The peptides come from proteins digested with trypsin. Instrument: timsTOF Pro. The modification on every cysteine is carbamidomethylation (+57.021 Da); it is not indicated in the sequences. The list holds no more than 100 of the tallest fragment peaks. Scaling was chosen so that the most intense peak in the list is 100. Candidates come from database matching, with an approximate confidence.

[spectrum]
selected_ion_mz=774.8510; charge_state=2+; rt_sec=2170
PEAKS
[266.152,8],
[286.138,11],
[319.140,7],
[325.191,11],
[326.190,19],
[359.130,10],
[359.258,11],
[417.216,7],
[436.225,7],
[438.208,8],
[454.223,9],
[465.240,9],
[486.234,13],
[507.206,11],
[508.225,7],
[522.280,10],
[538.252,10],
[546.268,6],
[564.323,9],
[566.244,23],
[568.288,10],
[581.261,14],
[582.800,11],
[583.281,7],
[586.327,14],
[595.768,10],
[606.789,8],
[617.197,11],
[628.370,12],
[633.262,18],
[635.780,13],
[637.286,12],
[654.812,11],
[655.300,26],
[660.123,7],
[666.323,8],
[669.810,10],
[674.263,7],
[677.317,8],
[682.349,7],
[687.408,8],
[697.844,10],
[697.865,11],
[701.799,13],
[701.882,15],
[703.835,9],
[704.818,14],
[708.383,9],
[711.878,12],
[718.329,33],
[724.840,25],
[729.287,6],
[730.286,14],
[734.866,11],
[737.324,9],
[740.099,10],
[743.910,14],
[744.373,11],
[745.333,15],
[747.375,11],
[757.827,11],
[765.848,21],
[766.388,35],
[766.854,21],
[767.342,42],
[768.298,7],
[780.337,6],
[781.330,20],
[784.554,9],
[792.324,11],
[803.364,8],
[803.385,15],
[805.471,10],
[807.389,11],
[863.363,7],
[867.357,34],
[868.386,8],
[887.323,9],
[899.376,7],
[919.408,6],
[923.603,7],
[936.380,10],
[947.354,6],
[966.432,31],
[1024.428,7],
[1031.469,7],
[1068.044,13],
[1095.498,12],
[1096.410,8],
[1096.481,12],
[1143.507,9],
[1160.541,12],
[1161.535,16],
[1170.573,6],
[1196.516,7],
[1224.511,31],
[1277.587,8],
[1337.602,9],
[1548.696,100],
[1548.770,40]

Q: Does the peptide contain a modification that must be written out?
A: Yes, the following: oxidation on M9.

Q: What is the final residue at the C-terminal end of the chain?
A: K (lysine).

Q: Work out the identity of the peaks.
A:
precursor 1548.696
y7 867.357
y8 966.432
y10 1224.511
b5-NH3 566.244
precursor-H2O++ 765.848
y5 633.262
b11-NH3++ 635.780
y4 486.234
b12++ 701.799
y9 1095.498
b3 325.191
b4 454.223
y11 1337.602
y7-CH4SO 803.364
b6 682.349
b4-H2O 436.225
b5 583.281
y6 780.337

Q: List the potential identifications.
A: NPIEEVSFM(+15.99)SHDK (very high, 99%)

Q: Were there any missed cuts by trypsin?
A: It has none.

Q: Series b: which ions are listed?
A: b3, b4, b5, b6 and b12.

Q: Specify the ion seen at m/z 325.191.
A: That peak, m/z 325.191, is b3: the first 3 residues (NPI), charge 1+.

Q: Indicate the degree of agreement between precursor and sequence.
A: Calculated m/z 774.8536 implies an error of -3.3 ppm.